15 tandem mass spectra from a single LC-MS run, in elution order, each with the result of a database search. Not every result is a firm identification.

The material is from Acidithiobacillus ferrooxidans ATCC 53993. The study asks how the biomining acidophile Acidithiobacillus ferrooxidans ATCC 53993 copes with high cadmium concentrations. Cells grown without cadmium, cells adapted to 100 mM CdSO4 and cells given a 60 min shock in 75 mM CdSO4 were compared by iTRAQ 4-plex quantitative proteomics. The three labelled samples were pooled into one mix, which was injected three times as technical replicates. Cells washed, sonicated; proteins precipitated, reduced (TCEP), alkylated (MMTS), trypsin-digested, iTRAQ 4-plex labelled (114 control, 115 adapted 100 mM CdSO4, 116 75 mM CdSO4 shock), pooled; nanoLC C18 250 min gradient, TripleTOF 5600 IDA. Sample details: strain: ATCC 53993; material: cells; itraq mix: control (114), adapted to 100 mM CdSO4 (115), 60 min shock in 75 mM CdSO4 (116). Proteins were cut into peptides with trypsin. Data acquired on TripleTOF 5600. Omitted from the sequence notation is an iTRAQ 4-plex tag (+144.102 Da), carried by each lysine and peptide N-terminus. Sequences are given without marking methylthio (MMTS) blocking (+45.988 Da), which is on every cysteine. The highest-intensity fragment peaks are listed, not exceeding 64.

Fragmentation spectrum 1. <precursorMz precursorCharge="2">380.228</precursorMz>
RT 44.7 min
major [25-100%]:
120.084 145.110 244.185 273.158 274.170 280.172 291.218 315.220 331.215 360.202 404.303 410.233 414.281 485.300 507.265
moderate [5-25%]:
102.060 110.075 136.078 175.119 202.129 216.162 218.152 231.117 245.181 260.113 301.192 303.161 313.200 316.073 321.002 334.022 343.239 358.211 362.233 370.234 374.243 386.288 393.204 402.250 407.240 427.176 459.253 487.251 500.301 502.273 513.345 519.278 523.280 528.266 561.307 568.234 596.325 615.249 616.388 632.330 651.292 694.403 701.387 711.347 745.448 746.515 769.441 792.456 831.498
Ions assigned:
145.110 whole tag
175.119 y1
315.220 b2
502.273 y6
What it could be:
1. LGAAGAR (prob. 35%)

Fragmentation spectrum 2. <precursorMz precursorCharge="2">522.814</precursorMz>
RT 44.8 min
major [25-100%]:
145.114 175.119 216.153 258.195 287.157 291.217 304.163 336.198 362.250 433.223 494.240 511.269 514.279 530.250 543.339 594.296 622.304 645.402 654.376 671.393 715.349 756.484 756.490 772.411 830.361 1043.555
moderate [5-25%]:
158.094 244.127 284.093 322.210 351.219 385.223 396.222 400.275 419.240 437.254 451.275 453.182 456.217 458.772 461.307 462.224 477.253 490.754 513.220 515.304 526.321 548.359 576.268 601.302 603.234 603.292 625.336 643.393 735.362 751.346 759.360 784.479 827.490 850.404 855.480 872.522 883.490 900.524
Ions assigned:
158.094 y1-NH3
175.119 y1
258.195 b1
385.223 y4-NH3
643.393 b6
What it could be:
1. LGSIAGGIGR (prob. 25%)

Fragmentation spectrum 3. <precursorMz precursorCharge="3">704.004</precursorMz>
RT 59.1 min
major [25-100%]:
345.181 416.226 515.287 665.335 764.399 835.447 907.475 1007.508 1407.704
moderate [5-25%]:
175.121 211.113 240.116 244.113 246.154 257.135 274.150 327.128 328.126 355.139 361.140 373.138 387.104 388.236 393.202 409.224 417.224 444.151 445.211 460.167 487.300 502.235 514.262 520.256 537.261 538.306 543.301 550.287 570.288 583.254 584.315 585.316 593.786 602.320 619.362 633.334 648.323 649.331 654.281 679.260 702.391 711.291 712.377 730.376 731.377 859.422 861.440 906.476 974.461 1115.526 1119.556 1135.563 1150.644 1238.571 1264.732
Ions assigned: none made
What it could be: no reliable match

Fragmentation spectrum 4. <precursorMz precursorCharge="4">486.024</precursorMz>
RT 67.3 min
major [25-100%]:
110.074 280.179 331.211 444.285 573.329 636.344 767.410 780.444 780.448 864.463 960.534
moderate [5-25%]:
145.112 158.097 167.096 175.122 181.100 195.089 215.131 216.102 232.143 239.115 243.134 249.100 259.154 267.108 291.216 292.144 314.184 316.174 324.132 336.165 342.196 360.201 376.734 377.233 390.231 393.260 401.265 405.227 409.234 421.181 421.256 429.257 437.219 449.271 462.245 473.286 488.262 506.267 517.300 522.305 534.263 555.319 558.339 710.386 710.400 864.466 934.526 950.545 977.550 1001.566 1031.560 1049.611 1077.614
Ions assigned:
175.122 y1
232.143 y2
314.184 y3-NH3
331.211 y3
462.245 y4
864.466 b7-H2O
960.534 y9
What it could be:
1. VALENPNVARASLMVGR (prob. 55%)

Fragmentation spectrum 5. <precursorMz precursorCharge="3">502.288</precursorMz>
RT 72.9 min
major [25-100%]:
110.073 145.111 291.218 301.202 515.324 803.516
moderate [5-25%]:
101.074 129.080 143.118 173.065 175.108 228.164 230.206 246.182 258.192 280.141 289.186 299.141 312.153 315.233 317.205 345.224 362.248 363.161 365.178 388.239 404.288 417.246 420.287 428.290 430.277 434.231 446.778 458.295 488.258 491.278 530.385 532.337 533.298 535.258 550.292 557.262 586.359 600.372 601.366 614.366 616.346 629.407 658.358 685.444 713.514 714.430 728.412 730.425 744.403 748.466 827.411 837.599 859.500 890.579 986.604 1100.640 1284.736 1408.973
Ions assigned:
145.111 whole tag
258.192 b1
291.218 y1
388.239 y2-NH3
586.359 b4
714.430 b5
1100.640 b8
What it could be:
1. LTINQWISNK (prob. 35%)

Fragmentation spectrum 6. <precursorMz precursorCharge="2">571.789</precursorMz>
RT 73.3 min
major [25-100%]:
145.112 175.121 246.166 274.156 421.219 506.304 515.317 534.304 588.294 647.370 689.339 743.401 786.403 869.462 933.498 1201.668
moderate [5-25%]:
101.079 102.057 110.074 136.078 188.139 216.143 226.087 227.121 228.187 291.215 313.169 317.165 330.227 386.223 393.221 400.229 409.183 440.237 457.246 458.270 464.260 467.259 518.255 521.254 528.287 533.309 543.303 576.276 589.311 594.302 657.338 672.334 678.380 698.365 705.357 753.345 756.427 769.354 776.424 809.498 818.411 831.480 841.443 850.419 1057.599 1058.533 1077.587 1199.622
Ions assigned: none made
What it could be: no reliable match

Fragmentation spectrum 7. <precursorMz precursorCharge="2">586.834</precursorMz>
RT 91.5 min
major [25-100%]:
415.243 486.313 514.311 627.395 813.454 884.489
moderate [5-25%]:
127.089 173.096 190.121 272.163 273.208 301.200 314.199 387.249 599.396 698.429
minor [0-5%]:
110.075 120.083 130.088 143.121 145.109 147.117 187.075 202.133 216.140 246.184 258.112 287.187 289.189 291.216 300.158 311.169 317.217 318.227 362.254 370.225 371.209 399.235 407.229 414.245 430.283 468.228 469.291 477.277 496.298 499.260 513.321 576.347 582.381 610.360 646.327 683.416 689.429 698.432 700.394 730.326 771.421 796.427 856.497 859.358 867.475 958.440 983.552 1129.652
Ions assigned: none made
What it could be: no confident match

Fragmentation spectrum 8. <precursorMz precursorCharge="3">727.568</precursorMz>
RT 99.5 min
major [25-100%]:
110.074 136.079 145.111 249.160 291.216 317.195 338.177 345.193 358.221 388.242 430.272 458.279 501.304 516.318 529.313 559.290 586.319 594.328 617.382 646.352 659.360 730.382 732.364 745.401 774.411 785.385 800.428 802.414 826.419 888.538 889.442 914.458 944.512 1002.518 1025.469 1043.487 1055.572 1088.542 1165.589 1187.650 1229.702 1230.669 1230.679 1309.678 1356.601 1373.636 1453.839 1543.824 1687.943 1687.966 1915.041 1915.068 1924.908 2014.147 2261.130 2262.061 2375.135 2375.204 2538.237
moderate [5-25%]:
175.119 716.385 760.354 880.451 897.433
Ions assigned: none made
What it could be: unidentified

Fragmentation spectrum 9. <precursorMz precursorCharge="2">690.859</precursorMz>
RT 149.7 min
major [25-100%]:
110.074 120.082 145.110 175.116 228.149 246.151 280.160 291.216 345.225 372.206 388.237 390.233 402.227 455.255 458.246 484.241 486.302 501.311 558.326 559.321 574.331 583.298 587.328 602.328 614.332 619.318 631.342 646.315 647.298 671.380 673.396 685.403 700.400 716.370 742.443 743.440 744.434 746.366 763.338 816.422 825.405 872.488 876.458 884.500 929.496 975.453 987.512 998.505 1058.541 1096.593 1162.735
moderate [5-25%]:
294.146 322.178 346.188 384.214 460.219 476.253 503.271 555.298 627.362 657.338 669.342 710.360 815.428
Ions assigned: none made
What it could be: unidentified

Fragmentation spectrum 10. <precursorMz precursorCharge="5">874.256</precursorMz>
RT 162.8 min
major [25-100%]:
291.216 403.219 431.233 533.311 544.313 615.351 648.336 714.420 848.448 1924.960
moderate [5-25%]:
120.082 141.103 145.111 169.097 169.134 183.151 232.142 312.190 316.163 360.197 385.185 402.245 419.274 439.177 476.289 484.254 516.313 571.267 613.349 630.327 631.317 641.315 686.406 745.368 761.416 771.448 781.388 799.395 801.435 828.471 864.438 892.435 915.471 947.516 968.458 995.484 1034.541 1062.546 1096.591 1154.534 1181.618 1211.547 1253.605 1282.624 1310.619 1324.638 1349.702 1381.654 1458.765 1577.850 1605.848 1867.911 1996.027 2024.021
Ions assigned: none made
What it could be: unidentified

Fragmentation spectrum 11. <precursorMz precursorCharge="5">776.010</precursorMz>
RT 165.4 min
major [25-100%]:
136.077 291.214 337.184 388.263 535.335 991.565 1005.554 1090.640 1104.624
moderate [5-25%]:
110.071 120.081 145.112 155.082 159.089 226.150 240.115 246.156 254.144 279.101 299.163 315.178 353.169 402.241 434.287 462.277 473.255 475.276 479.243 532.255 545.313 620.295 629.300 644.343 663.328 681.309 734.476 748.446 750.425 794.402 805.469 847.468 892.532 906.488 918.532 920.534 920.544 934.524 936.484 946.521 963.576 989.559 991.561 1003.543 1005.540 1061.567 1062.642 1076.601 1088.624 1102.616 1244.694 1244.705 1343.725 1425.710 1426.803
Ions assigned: none made
What it could be: not identified

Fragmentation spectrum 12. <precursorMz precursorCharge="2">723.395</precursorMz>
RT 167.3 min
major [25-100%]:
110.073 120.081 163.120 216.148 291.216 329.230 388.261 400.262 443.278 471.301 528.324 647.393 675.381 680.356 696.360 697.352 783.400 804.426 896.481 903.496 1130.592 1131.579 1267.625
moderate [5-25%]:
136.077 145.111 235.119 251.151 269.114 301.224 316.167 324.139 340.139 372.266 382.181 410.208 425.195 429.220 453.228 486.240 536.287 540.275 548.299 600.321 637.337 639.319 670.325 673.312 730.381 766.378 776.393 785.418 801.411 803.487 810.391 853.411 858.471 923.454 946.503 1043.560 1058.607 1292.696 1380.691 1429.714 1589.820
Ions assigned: none made
What it could be: no peptide assigned

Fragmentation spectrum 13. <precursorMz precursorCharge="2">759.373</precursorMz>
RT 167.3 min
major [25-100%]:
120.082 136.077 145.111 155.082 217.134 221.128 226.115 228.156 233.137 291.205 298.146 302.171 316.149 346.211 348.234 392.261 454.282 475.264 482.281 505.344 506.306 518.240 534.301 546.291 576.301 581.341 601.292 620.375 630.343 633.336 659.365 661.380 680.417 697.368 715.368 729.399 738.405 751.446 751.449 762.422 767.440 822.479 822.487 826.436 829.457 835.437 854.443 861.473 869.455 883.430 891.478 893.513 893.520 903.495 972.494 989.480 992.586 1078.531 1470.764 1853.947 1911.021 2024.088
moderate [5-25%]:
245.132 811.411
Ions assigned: none made
What it could be: not identified

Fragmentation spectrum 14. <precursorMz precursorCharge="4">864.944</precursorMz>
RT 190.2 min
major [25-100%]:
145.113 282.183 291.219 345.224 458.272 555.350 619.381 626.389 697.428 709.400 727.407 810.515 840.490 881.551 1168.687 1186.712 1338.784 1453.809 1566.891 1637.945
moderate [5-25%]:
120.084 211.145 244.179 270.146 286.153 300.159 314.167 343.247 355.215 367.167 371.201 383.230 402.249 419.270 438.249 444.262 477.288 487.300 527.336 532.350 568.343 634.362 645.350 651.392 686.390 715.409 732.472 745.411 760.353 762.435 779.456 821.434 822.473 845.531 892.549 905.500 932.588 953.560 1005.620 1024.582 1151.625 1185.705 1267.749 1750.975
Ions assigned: none made
What it could be: no peptide assigned

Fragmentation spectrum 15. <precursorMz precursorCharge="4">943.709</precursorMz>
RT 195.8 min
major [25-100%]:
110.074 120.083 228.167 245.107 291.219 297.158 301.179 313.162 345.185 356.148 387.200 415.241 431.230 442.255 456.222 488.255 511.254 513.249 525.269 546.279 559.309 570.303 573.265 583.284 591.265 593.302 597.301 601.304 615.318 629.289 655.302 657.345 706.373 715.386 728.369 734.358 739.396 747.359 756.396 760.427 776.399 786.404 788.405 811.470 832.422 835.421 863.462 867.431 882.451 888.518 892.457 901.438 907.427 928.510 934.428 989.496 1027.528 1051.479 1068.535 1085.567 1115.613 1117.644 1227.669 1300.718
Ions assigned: none made
What it could be: no reliable match